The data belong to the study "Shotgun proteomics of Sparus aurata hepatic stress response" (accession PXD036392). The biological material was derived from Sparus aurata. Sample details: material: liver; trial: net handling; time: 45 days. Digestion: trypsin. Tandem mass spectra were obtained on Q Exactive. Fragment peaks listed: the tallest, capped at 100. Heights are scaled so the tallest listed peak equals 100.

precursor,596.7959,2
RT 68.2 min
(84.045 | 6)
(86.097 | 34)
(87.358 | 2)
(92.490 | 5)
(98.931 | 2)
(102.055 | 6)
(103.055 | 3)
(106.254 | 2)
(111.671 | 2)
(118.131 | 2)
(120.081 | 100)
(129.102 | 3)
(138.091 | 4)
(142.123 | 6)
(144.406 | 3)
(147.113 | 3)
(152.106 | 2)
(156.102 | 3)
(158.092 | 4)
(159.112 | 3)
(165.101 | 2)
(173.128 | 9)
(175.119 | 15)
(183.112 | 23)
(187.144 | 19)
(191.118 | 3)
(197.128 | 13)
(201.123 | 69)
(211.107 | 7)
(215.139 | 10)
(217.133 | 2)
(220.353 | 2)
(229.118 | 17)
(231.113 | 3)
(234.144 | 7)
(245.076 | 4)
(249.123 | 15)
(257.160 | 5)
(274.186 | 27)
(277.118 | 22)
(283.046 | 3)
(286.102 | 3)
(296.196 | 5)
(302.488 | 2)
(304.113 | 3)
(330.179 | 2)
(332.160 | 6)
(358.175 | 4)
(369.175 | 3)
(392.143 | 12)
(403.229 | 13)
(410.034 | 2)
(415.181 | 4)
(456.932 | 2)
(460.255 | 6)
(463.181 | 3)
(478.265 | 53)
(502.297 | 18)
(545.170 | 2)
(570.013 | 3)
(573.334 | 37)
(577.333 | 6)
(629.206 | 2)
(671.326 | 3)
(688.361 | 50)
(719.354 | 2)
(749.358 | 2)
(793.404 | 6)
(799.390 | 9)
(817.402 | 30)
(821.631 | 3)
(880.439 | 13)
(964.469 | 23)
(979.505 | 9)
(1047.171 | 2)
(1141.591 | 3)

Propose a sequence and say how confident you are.
EVFEDAVEVR, 0.99

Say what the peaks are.
y1 (175.119), y2 (274.186), y3 (403.229), y4 (502.297), y5 (573.334), y6 (688.361), y7 (817.402), y8 (964.469), b2 (229.118), y1-17 (158.092), y2-17 (257.160), y7-18 (799.390), b2-18 (211.107), b3-18 (358.175), a1 (102.055), a2 (201.123), int(ED) (245.076), int(FE-28) (249.123), int(FE) (277.118), int(FED) (392.143), int(EDAV) (415.181), int(FEDA) (463.181), E-18 immonium (84.045), F immonium (120.081)

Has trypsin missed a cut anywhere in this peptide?
The peptide contains none.